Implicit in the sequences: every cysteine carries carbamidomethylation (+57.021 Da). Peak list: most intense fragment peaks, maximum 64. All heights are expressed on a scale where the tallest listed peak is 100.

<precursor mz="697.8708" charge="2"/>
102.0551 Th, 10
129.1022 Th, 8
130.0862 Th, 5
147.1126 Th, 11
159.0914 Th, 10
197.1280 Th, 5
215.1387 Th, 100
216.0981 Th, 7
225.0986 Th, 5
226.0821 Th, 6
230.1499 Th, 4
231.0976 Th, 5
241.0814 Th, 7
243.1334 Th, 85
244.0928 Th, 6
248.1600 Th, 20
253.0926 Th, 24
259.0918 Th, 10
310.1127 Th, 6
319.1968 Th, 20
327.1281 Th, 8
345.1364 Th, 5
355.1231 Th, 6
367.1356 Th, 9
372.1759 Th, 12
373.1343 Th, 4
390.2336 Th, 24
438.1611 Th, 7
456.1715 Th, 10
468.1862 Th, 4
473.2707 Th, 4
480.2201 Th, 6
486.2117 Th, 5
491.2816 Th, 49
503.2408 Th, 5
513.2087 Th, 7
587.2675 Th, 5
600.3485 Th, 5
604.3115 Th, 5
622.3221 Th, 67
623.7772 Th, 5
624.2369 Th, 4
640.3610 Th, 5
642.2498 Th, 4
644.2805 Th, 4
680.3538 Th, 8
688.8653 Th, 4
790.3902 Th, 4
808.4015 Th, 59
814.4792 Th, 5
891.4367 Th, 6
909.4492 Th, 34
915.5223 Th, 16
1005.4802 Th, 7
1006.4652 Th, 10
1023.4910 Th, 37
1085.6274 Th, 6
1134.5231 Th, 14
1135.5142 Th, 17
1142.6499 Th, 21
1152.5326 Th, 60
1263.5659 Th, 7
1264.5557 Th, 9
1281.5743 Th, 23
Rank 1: DHGGITTINPLTR
How sure: 99%
Formula: C59H99N19O20
Precursor mass error: -3.1 ppm
Share of listed intensity explained: 16%
Backbone bonds with an ion: 8 of 12
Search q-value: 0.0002
Source protein: Porphyromonas-type peptidyl-arginine deiminase superfamily (PBR_1895, D8DUY9)
Protein's organism: Segatella baroniae
Peaks accounted for:
ion	m/z
y5	600.3485
y7	814.4792
y8	915.5223
y10	1085.6274
y11	1142.6499
y12++	640.3610
b2	253.0926
b3	310.1127
b4	367.1356
b5	480.2201
b9	909.4492
b9-H2O	891.4367
a2	225.0986
p-H2O++	688.8653
Probable second peptide in the scan: IEENTWMTAATK, 2+, precursor 697.83. Ions: y1 147.1126, b2 243.1334, y2 248.1600, y3 319.1968, b3 372.1759, y4 390.2336, y5 491.2816, b5 587.2675, y6 622.3221, y7 808.4015, y9 1023.4910, y10 1152.5326, y11 1281.5743

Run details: Organism of origin: Segatella baroniae B14. Experimental condition: strain: B14; material: cells; medium: M2-B. Enzyme: trypsin. The measurements used Q Exactive HF as the mass spectrometer and HCD for fragmentation.